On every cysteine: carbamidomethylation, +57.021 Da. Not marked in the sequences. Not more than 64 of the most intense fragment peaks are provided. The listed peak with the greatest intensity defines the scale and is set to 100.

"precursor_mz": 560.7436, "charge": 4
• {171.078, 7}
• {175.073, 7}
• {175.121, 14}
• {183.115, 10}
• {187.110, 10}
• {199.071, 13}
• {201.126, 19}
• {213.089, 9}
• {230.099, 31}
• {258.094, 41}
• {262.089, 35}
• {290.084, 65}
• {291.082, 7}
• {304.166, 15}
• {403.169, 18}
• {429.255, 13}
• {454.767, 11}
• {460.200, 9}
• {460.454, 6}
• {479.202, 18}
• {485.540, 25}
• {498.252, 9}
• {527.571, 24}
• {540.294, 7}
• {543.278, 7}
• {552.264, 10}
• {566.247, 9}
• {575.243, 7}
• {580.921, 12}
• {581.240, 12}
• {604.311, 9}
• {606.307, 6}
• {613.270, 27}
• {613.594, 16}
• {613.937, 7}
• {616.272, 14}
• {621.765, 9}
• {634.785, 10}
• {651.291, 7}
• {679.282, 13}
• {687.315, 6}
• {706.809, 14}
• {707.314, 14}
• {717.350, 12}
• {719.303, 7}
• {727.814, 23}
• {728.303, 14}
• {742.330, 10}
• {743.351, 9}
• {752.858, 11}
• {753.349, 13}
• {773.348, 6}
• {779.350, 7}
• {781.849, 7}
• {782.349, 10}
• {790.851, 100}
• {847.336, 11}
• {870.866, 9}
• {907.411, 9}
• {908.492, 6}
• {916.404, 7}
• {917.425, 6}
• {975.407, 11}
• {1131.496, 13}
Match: CELPCPAGSHGVQCAHSCGR, 99%
PTMs: only the fixed ones | Molecular formula: C87H138N32O30S4 | Monoisotopic mass: 2238.9139 Da | Precursor error: +14.0 ppm | Intensity explained: 58% | Order not fixed by the main ion series: C1-E2, G8-S9, G11-V12, S17-G19
Fragment ions:
y1 175.121
y4 479.202
y5 616.272
y6 687.315
y7 847.336
y8 975.407
y10 1131.496
y10(2+) 566.247
y11(2+) 634.785
y13(2+) 706.809
y14(2+) 742.330
y15(2+) 790.851
y15(3+) 527.571
y16(2+) 870.866
y16(3+) 580.921
y17(3+) 613.270
y17(4+) 460.200
b2 290.084
b3 403.169
y15-H2O(2+) 781.849
y15-NH3(2+) 782.349
a2 262.089
int(PC-CO) 230.099
int(PC) 258.094
y17(4+)+i 460.454
y13(2+)+i 707.314

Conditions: The sample material stems from Homo sapiens. Sample conditions: strain: HK-2; material: cells. Digestion: trypsin. The fragmentation method was HCD, and the measurements were made on Q Exactive.